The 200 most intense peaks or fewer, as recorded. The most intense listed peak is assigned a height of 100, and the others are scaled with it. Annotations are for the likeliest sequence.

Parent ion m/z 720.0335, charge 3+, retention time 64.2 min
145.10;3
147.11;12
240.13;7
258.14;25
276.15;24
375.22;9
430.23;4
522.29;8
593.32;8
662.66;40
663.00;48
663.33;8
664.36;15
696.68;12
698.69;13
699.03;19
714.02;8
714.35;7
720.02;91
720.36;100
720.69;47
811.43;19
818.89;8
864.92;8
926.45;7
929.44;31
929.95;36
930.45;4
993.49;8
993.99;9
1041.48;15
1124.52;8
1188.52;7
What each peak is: 147.11 -> y1 +K, 276.15 -> y2 +E, 375.22 -> y3 +V, 522.29 -> y4 +F, 593.32 -> y5 +A, 664.36 -> y6 +A, 811.43 -> y7 +F, 926.45 -> y8 +D, 1041.48 -> y9 +D, 1188.52 -> y10 +M(+15.99), 864.92 -> y15++, 929.44 -> y16++ +E, 993.49 -> y17++ +K, 662.66 -> y17+++, 430.23 -> b4, 818.89 -> b15++, 258.14 -> y2-H2O, 1124.52 -> y10-CH4SO, 145.10 -> a2, 698.69 -> prec-CH4SO+++, 714.02 -> prec-H2O+++, 720.02 -> prec+++, 663.00 -> y17+++ M+1, 663.33 -> y17+++ M+2, 699.03 -> prec-CH4SO+++ M+1, 714.35 -> prec-H2O+++ M+1, 720.36 -> prec+++ M+1, 720.69 -> prec+++ M+2, 929.95 -> y16++ M+1, 930.45 -> y16++ M+2, 993.99 -> y17++ M+1
Best candidate: ATKEQ(+0.98)LKAVM(+15.99)DDFAAFVEK, 90%
Modified residues: deamidation on Q5 and oxidation on M10
Precursor mass error: +5.7 ppm
Explained intensity: 97%
Bonds covered: 13 of 18
Organism: Homo sapiens
Precursor neutral mass: 2157.079 Da
Residues whose order the peaks leave open: A1-T2, Q5-V9

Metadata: The sample under study is from Homo sapiens. Sample details: extract: SP3 protein extraction, tryptic peptides. Enzymatic digestion was performed using trypsin. Acquired on Q Exactive.